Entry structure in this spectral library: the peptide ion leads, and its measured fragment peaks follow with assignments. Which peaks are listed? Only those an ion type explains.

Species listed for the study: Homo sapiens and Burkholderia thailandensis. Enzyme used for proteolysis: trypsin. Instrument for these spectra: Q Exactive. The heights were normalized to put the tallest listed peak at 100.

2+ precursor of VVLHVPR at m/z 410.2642
110.072 36 Imm-H
158.093 8 y1-NH3
171.149 97 a2
175.119 43 y1
199.144 59 b2
237.135 8 internal-HV
251.150 24 internal-LH
254.653 99 y4^2
272.172 53 y2
311.195 70 y5^2
350.219 19 internal-VLH
360.729 28 y6^2
371.240 51 y3
508.300 87 y4
621.383 100 y5
720.453 10 y6
Confidence: very high

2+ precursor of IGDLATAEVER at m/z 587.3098
143.118 5 a2
157.134 7 internal-LA-CO
171.113 15 b2
175.119 18 y1
185.128 8 internal-LA
201.124 16 internal-DL-CO
229.118 9 internal-DL
286.140 100 b3
300.155 6 internal-DLA
304.162 5 y2
357.176 25 internal-GDLA
371.228 20 a4
399.224 6 b4
403.231 13 y3
442.266 6 a5
470.261 5 b5
532.273 11 y4
578.302 5 prec-H2O^2
578.805 6 prec-H2O^2 isotope
603.309 33 y5
704.357 95 y6
757.387 12 y7-H2O
775.395 98 y7
888.478 22 y8
1003.505 23 y9
1042.511 6 y10-H2O
1060.530 52 y10
Confidence: very high

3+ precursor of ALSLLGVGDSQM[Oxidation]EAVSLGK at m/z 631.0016
129.102 43 y1-H2O
147.113 16 y1
157.097 16 internal-GV
157.134 76 a2
173.128 22 internal-LS-CO
185.129 51 b2
186.122 8 y2-H2O
201.123 27 internal-LS
204.134 74 y2
216.098 12 internal-SQ
254.150 46 b3-H2O
272.160 42 b3
296.197 12 internal-LSL-H2O
314.207 16 internal-LSL
317.218 28 y3
329.145 9 internal-GVGD
357.250 10 a4
367.234 44 b4-H2O
371.228 10 internal-SLLG
385.245 31 b4
404.250 100 y4
480.744 9 y9-H2O^2
498.330 11 b5
503.319 35 y5
533.265 12 y10^2
574.356 41 y6
636.408 9 b7-H2O
654.417 9 b7
703.398 41 y7
786.437 16 y8-CH4SO
850.434 42 y8
1065.525 12 y10
1237.576 19 y12
Confidence: very high

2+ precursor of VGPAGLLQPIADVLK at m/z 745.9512
129.102 11 a2
147.113 18 y1
169.097 11 internal-PA
226.118 28 internal-QP
254.149 20 b3
260.196 14 y2
339.202 19 internal-LQP
359.266 13 y3
397.208 15 internal-PIAD
452.285 12 internal-LLQP
467.298 19 a6
474.290 11 y4
495.292 25 b6
608.376 14 b7
667.907 37 y13^2
696.414 18 y14^2
736.436 14 b8
737.434 17 prec-NH3^2
755.465 100 y7
866.496 37 y8-NH3
883.525 30 y8
996.609 69 y9
1109.687 17 y10
1166.714 45 y11
1237.750 12 y12
Confidence: very high

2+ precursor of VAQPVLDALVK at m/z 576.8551
101.071 74 Imm-Q
129.102 13 y1-H2O
130.086 6 y1-NH3
143.118 20 a2
147.113 12 y1
157.134 15 internal-AL-CO
169.134 8 internal-PV-CO
171.113 28 b2
185.128 10 internal-AL
197.129 9 internal-PV
200.104 11 internal-AQ
271.177 5 a3
299.172 20 b3
300.156 5 internal-LDA
425.240 11 internal-PVLD
427.771 18 y8^2
430.303 12 y4
482.795 28 y9-H2O^2
496.276 13 internal-PVLDA
545.331 11 y5
609.359 15 internal-PVLDAL
658.415 18 y6
757.482 7 y7
854.535 100 y8
965.565 7 y9-NH3
Confidence: very high